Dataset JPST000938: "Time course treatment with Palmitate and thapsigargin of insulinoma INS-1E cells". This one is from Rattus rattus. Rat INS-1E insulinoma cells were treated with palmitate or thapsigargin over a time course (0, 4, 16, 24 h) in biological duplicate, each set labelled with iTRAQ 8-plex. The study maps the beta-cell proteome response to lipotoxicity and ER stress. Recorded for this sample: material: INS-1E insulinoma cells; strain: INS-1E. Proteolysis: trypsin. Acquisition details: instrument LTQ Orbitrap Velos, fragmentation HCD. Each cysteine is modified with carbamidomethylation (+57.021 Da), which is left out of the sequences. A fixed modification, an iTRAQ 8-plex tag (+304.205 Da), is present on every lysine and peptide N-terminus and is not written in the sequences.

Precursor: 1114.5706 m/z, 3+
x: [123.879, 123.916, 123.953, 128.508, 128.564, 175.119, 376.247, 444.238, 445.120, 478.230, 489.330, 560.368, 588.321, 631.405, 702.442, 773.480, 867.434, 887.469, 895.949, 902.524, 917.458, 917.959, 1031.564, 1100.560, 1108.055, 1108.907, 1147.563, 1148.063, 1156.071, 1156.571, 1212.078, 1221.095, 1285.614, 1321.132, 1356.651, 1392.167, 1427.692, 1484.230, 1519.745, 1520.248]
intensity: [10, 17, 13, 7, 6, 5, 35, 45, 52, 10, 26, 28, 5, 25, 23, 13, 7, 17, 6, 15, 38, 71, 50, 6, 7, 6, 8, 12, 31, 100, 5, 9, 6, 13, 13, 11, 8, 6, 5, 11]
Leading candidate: ALAAAAEEPPPADTPAASVSAFDLGEQRER
Conf.: 0.90
Calculated monoisotopic mass: 3340.6842 Da
Error: +1.7 ppm
Share of listed intensity explained: 62%
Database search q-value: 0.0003
Protein: Centromere protein V (Cenpv, D4A9A3)
Protein positions: 63-92
Order not fixed by the main ion series: P9-D13, T14-D23, L24-E26, Q27-R28
Interpreted peaks: 175.12 = y1, 376.25 = b1, 444.24 = y7++, 478.23 = int(PPPAD), 489.33 = b2, 560.37 = b3, 588.32 = y4, 631.41 = b4, 702.44 = b5, 773.48 = b6, 887.47 = y7, 902.52 = b7, 917.46 = y17++, 917.96 = y17++ isotope, 1031.56 = b8, 1108.91 = p-NH3+++, 1147.56 = y22-NH3++, 1148.06 = y22-NH3++ isotope, 1156.07 = y22++, 1212.08 = y23-NH3++, 1519.75 = b28++, 1520.25 = b28++ isotope